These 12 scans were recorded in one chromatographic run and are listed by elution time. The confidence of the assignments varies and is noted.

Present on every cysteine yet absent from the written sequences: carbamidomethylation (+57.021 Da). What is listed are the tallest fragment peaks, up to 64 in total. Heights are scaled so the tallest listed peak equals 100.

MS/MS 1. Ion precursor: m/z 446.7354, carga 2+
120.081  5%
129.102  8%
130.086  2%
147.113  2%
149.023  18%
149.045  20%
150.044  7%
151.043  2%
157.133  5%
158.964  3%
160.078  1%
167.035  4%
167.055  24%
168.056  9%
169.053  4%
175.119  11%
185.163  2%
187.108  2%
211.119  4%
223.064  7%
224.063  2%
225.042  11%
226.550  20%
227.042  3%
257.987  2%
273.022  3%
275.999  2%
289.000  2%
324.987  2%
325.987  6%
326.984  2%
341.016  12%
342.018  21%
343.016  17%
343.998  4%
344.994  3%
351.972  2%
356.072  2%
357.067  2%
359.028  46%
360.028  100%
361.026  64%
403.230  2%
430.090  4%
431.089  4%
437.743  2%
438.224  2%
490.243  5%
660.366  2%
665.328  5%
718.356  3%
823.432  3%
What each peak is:
ion	m/z
imm(F)	120.081
y1	175.119
b2-NH3	211.119
y3	403.230
parent-NH3²⁺	438.224
b4	490.243
y5	665.328
b6	718.356
Top candidate: ARFDLDR
Match confidence: 65%
Not ruled out: anything else 35%

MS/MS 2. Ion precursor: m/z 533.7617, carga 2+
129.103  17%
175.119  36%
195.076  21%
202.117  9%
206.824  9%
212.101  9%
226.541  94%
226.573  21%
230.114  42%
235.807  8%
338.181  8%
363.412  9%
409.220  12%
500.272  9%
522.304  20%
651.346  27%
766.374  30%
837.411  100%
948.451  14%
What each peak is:
ion	m/z
y1	175.119
a2	202.117
b2-H2O	212.101
b2	230.114
y2	338.181
y3	409.220
y4	522.304
y5	651.346
y6	766.374
y7	837.411
y8-NH3	948.451
Top candidate: TQADELAYR
Match confidence: 99%
Share of listed intensity explained: 62% | Order not fixed by the main ion series: T1-Q2

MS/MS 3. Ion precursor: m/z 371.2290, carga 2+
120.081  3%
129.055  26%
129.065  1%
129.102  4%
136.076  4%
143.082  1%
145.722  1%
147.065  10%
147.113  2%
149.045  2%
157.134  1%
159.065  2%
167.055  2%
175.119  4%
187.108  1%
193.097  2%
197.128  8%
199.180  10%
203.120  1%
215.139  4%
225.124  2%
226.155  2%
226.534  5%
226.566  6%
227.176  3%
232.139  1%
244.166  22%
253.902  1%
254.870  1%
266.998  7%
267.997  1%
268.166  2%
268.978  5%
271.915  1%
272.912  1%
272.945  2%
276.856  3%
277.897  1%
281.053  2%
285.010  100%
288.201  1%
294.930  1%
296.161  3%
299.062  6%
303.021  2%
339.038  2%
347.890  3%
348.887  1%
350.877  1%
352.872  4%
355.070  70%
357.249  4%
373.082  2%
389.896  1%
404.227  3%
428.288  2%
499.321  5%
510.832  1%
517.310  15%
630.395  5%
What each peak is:
ion	m/z
y1-H2O	129.102
y1	147.113
a2	215.139
b2-H2O	225.124
y2-H2O	226.155
y2	244.166
b3-H2O	296.161
y3	357.249
y4	428.288
y5	499.321
Top candidate: ELAAIPK
Match confidence: 90%
Share of listed intensity explained: 12% | Source protein: Hyaluronan/mRNA-binding protein domain-containing protein (FOMPIDRAFT_1021960, S8EJ80) | Residues: 235-241 | Order not fixed by the main ion series: E1-L2

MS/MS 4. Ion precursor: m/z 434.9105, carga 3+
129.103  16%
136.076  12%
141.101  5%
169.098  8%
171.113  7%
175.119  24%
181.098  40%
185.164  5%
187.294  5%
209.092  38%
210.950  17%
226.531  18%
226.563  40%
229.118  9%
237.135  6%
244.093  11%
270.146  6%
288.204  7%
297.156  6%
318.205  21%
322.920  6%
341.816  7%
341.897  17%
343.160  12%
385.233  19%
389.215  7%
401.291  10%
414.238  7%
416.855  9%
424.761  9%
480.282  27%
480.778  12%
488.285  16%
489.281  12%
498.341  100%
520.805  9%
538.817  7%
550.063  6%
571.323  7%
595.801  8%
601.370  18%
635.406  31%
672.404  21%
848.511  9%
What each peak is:
ion	m/z
y1	175.119
b2-H2O	209.092
internal VE	229.118
internal VH	237.135
internal EN	244.093
y2	288.204
y5²⁺	318.205
internal VEN	343.160
y3	401.291
y7²⁺	424.761
y8-H2O²⁺	480.282
y8²⁺	489.281
y4	498.341
y9²⁺	538.817
y5	635.406
y7	848.511
Top candidate: EPVENVHPIIR
Match confidence: 99%
Share of listed intensity explained: 48% | Source protein: TauD/TfdA-like domain-containing protein (FOMPIDRAFT_1046262, S8FT35) | Residues: 261-271 | Order not fixed by the main ion series: E1-P2, N5-V6

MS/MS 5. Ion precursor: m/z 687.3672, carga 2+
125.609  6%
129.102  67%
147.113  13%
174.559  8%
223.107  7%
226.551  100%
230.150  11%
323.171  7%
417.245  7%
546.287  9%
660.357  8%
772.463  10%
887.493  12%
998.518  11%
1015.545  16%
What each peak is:
ion	m/z
y1-H2O	129.102
y1	147.113
y4	417.245
y5	546.287
y7	772.463
y8	887.493
y9-NH3	998.518
y9	1015.545
Top candidate: (ac)-STKQDLLEQAAK
Match confidence: 99%
Share of listed intensity explained: 49% | Source protein: PCI domain-containing protein (FOMPIDRAFT_1024375, S8FKV7) | Residues: 2-13 | Order not fixed by the main ion series: S1-K3, Q9-A11

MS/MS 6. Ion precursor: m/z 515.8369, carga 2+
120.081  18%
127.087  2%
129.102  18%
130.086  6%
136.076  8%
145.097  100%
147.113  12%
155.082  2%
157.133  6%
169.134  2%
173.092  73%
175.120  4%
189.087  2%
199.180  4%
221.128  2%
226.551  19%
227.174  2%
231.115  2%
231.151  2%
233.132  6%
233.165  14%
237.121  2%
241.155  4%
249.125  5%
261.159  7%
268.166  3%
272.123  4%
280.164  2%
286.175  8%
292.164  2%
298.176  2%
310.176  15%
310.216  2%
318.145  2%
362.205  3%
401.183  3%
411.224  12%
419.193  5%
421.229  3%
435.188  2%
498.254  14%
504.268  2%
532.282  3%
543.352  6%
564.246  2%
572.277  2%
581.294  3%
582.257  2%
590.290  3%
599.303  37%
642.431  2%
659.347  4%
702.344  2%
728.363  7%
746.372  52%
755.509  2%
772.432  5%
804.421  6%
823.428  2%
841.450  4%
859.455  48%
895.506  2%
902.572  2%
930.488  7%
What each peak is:
ion	m/z
imm(F)	120.081
y1-H2O	129.102
y1-NH3	130.086
y1	147.113
y5	543.352
y6	642.431
y7	755.509
y8	902.572
Top candidate: KFIVPTVVK
Match confidence: 90%
Share of listed intensity explained: 11% | Order not fixed by the main ion series: P5-V8
Apparently also in the isolation window: TALFTSTYK/2 at m/z 516.27, with b2 173.092, b3 286.175, y2 310.176, y3 411.224, y4 498.254, y5 599.303, y6 746.372, y7 859.455

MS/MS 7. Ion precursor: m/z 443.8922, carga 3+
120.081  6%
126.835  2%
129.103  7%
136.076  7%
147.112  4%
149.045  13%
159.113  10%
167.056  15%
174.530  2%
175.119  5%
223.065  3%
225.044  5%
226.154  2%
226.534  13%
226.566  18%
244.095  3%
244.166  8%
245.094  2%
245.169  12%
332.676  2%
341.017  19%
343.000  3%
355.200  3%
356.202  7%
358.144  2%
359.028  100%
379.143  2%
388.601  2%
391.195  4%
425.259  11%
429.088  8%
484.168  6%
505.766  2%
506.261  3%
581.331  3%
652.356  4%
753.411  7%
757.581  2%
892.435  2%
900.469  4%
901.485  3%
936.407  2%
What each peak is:
ion	m/z
imm(F)	120.081
a2	159.113
y1	175.119
y8-H2O²⁺	505.766
y8-NH3²⁺	506.261
y4	581.331
y5	652.356
y6	753.411
y7	900.469
Top candidate: VSDQFTAMFKR
Match confidence: 90%
Share of listed intensity explained: 13% | Order not fixed by the main ion series: V1-Q4, M8-K10

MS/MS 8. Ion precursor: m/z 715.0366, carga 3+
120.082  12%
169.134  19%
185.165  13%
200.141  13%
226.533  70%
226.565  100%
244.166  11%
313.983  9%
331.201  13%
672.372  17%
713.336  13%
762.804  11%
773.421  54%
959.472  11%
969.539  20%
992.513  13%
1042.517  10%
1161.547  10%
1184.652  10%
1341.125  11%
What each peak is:
ion	m/z
imm(F)	120.082
a2	200.141
y2	244.166
y3	331.201
y7	672.372
b6	713.336
y8	773.421
b8	959.472
y10	969.539
b9-H2O	1042.517
Top candidate: NLGQHYFVTNPVTGQGVSPK
Match confidence: 90%
Share of listed intensity explained: 39% | Order not fixed by the main ion series: N1-Y6, F7-V8, T9-N10, P11-V12, G14-V17, P19-K20

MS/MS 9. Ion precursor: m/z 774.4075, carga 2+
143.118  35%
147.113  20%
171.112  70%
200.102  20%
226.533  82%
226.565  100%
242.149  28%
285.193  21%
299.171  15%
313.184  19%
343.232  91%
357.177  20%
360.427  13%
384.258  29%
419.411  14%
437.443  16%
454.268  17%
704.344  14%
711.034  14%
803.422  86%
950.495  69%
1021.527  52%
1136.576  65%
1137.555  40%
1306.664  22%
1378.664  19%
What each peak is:
ion	m/z
a2	143.118
y1	147.113
b2	171.112
internal AQ	200.102
b3	242.149
b4	299.171
internal AAGL	313.184
y3	343.232
internal AGLD	357.177
y4-NH3	454.268
y8	803.422
y9	950.495
y10	1021.527
y13	1306.664
Top candidate: VAAGLDAFSSSAQPVK
Match confidence: 99%
Share of listed intensity explained: 57% | Source protein: NAD-binding protein (FOMPIDRAFT_160588, S8FYR4) | Residues: 336-351 | Order not fixed by the main ion series: V1-A2, L5-D6, S9-Q13, P14-V15

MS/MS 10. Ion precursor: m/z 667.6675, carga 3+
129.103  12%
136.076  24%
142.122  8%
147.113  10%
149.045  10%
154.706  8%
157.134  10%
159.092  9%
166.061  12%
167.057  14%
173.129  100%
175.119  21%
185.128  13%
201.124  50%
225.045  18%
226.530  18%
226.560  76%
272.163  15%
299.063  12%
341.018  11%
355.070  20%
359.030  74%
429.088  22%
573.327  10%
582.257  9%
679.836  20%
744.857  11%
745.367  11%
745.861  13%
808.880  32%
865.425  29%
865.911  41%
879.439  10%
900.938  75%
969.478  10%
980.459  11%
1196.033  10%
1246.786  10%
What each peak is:
ion	m/z
internal IA-CO	157.134
a2	173.129
y1	175.119
internal IA	185.128
b2	201.124
b3	272.163
y4	573.327
y11²⁺	679.836
y13²⁺	808.880
y14²⁺	865.425
y15²⁺	900.938
Top candidate: SIALEEVELEEADNRQR
Match confidence: 90%
Share of listed intensity explained: 43% | Source protein: DnaJ-domain-containing protein (FOMPIDRAFT_1023061, S8FK32) | Residues: 359-375 | Order not fixed by the main ion series: S1-I2, V7-D13, N14-Q16

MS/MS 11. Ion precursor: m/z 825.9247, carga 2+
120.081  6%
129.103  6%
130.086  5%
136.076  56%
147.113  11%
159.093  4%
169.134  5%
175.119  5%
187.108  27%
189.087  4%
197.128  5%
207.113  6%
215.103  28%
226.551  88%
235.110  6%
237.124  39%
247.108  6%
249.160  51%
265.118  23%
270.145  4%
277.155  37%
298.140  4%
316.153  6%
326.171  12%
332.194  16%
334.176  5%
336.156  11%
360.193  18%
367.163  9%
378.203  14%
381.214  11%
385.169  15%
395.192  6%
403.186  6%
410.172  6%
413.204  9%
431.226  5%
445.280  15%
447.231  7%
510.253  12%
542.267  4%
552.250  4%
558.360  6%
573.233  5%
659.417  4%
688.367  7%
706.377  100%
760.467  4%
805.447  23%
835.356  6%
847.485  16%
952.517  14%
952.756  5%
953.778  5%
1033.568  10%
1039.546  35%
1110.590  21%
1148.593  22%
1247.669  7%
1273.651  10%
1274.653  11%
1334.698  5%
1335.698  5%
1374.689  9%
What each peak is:
ion	m/z
imm(F)	120.081
y1-H2O	129.103
y1-NH3	130.086
imm(Y)	136.076
y1	147.113
internal VP-CO	169.134
internal VP	197.128
internal YA-CO	207.113
internal YA	235.110
internal YT-CO	237.124
internal YT-H2O	247.108
a2	249.160
internal YT	265.118
b2	277.155
internal VES-H2O	298.140
internal VES	316.153
internal PVE	326.171
internal SFV	334.176
internal TYA	336.156
b3-H2O	360.193
b3	378.203
y3	381.214
internal PVES	413.204
y4	510.253
y6-H2O	688.367
y6	706.377
y7	805.447
y8	952.517
y9	1039.546
y10	1110.590
y11	1273.651
y11 M+1	1274.653
y12	1374.689
Top candidate: LYTYASFVPVESFK
Match confidence: 99%
Share of listed intensity explained: 63% | Source protein: 60S ribosomal protein L31 (FOMPIDRAFT_128519, S8DUV8) | Residues: 104-117 | Order not fixed by the main ion series: L1-Y2, P9-V10, S12-F13

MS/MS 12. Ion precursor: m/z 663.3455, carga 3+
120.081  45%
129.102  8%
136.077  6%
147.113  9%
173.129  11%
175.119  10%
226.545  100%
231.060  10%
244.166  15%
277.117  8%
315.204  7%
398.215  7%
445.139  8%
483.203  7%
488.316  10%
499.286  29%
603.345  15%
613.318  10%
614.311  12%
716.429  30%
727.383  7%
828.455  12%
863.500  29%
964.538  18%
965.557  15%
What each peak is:
ion	m/z
imm(F)	120.081
y1-H2O	129.102
y1	147.113
y2	244.166
y3	315.204
b4-NH3	483.203
y5	499.286
b5	613.318
y6	614.311
y8	828.455
Top candidate: LQEEIVTAFETLDPSAPK
Match confidence: 90%
Share of listed intensity explained: 35% | Source protein: coproporphyrinogen oxidase (FOMPIDRAFT_1025739, S8FAB7) | Residues: 12-29 | Order not fixed by the main ion series: L1-I5, V6-E10, T11-L12, P14-S15
Apparently also in the isolation window: DDMTFLDLTVR/2 at m/z 663.32, with y1 175.119, b2 231.060, y4 488.316, y5 603.345, y6 716.429, y7 863.500

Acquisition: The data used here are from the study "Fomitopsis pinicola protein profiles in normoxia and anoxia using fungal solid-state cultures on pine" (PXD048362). Sample organism: Fomitopsis pinicola. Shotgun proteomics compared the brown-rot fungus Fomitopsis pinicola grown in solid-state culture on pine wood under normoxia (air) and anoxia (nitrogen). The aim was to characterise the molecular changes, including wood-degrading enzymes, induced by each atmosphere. Digested with trypsin. MS/MS acquired on Orbitrap Exploris 480.